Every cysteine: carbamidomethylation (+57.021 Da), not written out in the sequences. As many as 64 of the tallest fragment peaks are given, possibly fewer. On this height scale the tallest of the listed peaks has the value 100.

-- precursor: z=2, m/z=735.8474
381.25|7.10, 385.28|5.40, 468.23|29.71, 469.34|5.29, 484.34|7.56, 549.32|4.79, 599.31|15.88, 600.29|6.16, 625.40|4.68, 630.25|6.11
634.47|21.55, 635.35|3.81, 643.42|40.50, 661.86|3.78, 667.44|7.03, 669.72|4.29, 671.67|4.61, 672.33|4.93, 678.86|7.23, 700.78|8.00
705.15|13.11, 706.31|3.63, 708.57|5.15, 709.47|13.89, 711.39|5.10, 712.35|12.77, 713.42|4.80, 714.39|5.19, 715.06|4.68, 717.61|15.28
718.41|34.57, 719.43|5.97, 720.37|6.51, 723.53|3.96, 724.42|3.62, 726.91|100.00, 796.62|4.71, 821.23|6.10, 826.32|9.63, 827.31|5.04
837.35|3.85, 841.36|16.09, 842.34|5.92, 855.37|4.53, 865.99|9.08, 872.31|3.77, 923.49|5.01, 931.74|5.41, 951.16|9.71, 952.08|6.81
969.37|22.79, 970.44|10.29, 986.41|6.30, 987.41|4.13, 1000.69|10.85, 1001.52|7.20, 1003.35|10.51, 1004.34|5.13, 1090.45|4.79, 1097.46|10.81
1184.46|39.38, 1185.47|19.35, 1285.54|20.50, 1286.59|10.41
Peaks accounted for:
381.25: y(3)
468.23: y(4)
599.31: y(5)
712.35: y(6)
841.36: y(7)
969.37: y(8)
1097.46: y(9)
549.32: y(9)²⁺
1184.46: y(10)
1285.54: y(11)
643.42: y(11)²⁺
678.86: y(12)²⁺
630.25: b(6)
872.31: b(8)
1003.35: b(9)
1090.45: b(10)
634.47: y(11)-H2O²⁺
855.37: b(8)-NH3
986.41: b(9)-NH3
726.91: precursor-H2O²⁺
469.34: y(4) iso1
600.29: y(5) iso1
713.42: y(6) iso1
842.34: y(7) iso1
970.44: y(8) iso1
987.41: b(9)-NH3 iso1
1004.34: b(9) iso1
1185.47: y(10) iso1
1286.59: y(11) iso1
Suggested sequence: NATSQQELMSSFK
ID confidence: very strong
Lower-ranked matches: none close
Mods: none | Elemental formula: C61H99N17O23S | Calculated mass: 1469.6820 Da | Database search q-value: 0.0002 | Observed mass: 1469.680 Da | Order not fixed by the main ion series: S11-K13

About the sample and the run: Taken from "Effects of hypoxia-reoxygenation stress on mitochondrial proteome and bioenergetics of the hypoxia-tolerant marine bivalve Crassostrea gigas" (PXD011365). Organism: Magallana gigas. The sample: material: gill mitochondria; extract: phosphoprotein-enriched mitochondrial proteins. Digest: trypsin. Fragment tolerance: 0.5 m/z.